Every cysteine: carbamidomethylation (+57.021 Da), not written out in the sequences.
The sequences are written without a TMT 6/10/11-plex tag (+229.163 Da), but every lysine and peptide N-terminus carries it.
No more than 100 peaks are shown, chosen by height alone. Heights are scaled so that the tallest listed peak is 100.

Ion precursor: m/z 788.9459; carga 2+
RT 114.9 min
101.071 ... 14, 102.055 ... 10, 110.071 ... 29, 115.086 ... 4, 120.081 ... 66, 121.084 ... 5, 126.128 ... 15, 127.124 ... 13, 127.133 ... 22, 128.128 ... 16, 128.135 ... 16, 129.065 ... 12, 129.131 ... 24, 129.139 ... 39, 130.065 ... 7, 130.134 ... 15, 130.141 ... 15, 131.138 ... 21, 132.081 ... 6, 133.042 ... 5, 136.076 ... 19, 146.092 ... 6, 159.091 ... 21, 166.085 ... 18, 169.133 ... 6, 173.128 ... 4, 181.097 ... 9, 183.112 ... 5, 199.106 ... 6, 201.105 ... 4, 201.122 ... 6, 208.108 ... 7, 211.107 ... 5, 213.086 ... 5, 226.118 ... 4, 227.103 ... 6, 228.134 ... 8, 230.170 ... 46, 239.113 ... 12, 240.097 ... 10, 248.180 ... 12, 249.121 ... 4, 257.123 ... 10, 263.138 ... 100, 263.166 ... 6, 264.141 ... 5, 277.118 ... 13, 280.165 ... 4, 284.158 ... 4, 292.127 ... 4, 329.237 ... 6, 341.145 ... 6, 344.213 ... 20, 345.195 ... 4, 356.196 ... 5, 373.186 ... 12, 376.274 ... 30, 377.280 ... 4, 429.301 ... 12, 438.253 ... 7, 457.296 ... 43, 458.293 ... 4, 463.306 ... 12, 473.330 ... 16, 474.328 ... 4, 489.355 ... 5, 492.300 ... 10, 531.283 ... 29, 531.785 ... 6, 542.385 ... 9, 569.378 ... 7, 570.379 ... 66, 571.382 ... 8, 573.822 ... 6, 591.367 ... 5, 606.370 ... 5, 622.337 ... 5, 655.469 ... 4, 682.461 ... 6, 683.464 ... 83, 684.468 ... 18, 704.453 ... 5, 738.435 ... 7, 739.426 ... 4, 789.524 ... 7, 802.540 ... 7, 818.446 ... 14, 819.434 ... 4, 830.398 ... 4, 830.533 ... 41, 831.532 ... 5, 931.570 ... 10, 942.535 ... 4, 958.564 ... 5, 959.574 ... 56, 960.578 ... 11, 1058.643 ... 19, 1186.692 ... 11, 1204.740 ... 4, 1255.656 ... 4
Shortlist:
- NLLLFEVQQPF - 90%
Modifications: only the fixed ones
Elemental formula: C73[13C]4H118N15[15N]O19
Bond coverage: 10 of 10
Order taken from the database: none
Identified fragments:
y2 263.138
b4 683.464
imm. F 120.081
b3 570.379
b6 959.574
cleaved tag 230.170
b2 457.296
b5 830.533
reporter 129.139
reporter 129.131
reporter 127.133
reporter 131.138
b1 344.213
b7 1058.643
y1 166.085
b4+i 684.468
reporter 128.128
reporter 128.135
reporter 126.128
reporter 130.141
reporter 130.134
imm. Q 101.071
reporter 127.124
internal-FE 277.118
y3-H2O 373.186
a2 429.301
b6+i 960.578
b8 1186.692
imm. E 102.055
internal-QQ 257.123
a3 542.385
internal-VQ 228.134
b3+i 571.382
a5 802.540
imm. F+i 121.084
b5+i 831.532
y2+i 264.141
a4 655.469
internal-QP 226.118
internal-FE-CO 249.121

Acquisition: The sample was taken from Bos taurus. Proteolysis: trypsin. These spectra were measured on Q Exactive Plus.